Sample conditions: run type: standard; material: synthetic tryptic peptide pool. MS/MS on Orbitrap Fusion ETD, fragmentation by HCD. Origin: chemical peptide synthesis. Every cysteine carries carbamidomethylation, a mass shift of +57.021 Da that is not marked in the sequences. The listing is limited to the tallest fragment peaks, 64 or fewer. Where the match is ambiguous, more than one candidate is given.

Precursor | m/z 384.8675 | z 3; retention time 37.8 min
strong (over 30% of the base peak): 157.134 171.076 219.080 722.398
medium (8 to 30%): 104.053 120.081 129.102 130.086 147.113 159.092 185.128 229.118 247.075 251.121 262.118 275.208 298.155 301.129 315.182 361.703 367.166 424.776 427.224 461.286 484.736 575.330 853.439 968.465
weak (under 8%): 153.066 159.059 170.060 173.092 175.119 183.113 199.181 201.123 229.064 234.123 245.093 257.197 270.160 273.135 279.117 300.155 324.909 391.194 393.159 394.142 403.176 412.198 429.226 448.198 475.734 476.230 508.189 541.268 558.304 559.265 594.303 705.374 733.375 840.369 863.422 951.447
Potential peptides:
* ALDMFNWKK (99%)
Mods: none
Explained intensity: 81%
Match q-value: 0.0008
Marked peaks:
  104.05 imm(M)
  120.08 imm(F)
  129.10 y1-H2O
  130.09 y1-NH3
  147.11 y1
  157.13 a2
  159.09 imm(W)
  185.13 b2
  201.12 int LD-CO
  219.08 int DM-CO
  229.12 int LD
  234.12 int FN-CO
  247.08 int DM
  251.12 int MF-CO
  257.20 y2-H2O
  262.12 int FN
  273.14 int NW-CO
  275.21 y2
  279.12 int MF
  300.16 b3
  301.13 int NW
  315.18 int WK
  361.70 y5++
  393.16 int MFN
  394.14 int DMF
  427.22 y6++
  429.23 int NWK
  448.20 int FNW
  461.29 y3
  475.73 y7-H2O++
  476.23 y7-H2O++ isotope
  484.74 y7++
  508.19 int DMFN
  558.30 y4-NH3
  575.33 y4
  705.37 y5-NH3
  722.40 y5
  853.44 y6
  951.45 y7-NH3
  968.47 y7